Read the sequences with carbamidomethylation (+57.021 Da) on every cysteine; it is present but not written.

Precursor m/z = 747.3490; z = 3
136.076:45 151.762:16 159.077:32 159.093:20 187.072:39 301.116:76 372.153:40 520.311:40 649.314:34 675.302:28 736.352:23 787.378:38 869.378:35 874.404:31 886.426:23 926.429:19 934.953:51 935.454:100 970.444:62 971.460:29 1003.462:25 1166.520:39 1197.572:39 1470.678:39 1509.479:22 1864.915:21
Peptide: DANAPTTVSWNITGHDANAER
Est. probability: 0.90
Monoisotopic mass: 2239.0254 Da
Precursor mass error: -0.1 ppm
Explained intensity: 57%
Backbone bonds with an ion: 8 of 20
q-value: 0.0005
Taxon: Aspergillus oryzae
Termini: one end was not made by the enzyme
Order not shown by the fragments: D1-A2, T6-V8, S9-W10, N11-I12, T13-H15, D16-R21
Fragment annotation: 159.077: a2; 159.093: immonium W; 187.072: b2; 301.116: b3; 372.153: b4; 675.302: y6; 886.426: y16^2+; 934.953: y17^2+; 935.454: y17^2+ isotope; 970.444: y9; 1197.572: y11; 1470.678: y13

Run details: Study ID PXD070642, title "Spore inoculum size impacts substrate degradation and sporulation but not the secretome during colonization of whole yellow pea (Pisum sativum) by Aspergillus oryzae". Species listed for the study: Lathyrus oleraceus and Aspergillus oryzae RIB40. Sample conditions: material: aqueous extract of colonized pea; time: 7 days; medium: whole yellow pea (solid-state fermentation). The digest was prepared with trypsin. The peptides were measured on Orbitrap Exploris 480.